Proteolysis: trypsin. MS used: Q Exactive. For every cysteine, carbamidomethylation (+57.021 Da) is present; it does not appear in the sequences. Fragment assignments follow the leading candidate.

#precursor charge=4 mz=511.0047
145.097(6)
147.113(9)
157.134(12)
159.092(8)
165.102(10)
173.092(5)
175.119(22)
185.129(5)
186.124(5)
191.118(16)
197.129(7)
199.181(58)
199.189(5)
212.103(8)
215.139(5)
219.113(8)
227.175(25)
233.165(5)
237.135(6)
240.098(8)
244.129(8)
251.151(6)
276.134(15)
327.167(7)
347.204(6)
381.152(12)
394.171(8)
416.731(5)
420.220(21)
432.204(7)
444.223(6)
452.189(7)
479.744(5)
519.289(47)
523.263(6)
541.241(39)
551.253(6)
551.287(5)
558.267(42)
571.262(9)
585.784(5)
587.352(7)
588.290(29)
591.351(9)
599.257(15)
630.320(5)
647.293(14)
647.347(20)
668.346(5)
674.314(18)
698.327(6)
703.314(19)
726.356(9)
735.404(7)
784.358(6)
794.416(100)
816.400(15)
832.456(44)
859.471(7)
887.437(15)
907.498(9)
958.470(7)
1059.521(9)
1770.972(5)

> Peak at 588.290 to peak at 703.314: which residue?
It works out to 115.024, which fits aspartate (D) (residue mass 115.027).

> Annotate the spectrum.
b4 = 558.267; b4-NH3 = 541.241; y4 = 588.290; y1 = 175.119; y5 = 703.314; y7 = 887.437; y6 = 816.400; y4-NH3 = 571.262; b6 = 726.356; y9 = 1059.521; W immonium = 159.092; int(TAA) = 244.129; y8 = 958.470; b3 = 444.223; y8^2+ = 479.744; y10-NH3^2+ = 585.784

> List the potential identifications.
KWENPAQQTAALDHFER, probability 99%

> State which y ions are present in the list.
y1, y4, y5, y6, y7, y8 and y9.

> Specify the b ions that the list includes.
b3, b4 and b6.

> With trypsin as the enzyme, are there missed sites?
The peptide has 1, after K1.

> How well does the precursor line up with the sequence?
Since the calculated m/z is 511.0026, the error works out to +4.1 ppm.